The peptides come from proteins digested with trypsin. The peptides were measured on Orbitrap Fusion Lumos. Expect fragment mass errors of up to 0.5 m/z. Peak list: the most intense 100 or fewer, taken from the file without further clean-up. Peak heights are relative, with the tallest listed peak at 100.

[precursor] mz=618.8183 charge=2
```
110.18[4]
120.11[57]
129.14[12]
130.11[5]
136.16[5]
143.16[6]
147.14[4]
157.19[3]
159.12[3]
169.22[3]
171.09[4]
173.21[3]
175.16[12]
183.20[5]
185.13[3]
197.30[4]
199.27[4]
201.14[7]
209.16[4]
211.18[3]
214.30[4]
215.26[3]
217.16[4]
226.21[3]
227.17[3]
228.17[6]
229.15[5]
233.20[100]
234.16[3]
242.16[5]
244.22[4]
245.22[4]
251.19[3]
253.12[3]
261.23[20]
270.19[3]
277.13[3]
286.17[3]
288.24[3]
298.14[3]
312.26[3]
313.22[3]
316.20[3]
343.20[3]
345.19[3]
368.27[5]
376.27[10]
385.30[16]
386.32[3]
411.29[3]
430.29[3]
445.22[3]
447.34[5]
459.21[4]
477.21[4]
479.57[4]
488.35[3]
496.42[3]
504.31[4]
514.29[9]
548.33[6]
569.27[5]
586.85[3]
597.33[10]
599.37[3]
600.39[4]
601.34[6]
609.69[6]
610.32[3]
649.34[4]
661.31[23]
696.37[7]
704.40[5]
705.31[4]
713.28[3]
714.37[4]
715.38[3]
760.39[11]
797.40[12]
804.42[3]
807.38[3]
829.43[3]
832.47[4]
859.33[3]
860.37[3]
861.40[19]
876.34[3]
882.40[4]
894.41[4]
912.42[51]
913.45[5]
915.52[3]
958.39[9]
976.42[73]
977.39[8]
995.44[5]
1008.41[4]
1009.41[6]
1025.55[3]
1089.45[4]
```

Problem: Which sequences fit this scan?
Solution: FIDTVM(+15.99)EPLR (very strong)

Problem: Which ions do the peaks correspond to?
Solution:
| m/z | ion |
|---|---|
| 175.16 | y1 |
| 233.20 | a2 |
| 261.23 | b2 |
| 270.19 | y2-H2O |
| 288.24 | y2 |
| 368.27 | y3-NH3 |
| 376.27 | b3 |
| 385.30 | y3 |
| 386.32 | y3 M+1 |
| 459.21 | b4-H2O |
| 477.21 | b4 |
| 514.29 | y4 |
| 661.31 | y5 |
| 760.39 | y6 |
| 861.40 | y7 |
| 958.39 | y8-H2O |
| 976.42 | y8 |
| 977.39 | y8 M+1 |

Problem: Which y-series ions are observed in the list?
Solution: y1, y2, y3, y4, y5, y6, y7 and y8.

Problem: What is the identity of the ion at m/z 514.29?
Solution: m/z 514.29 represents y4, namely the last 4 residues (EPLR), charge 1+.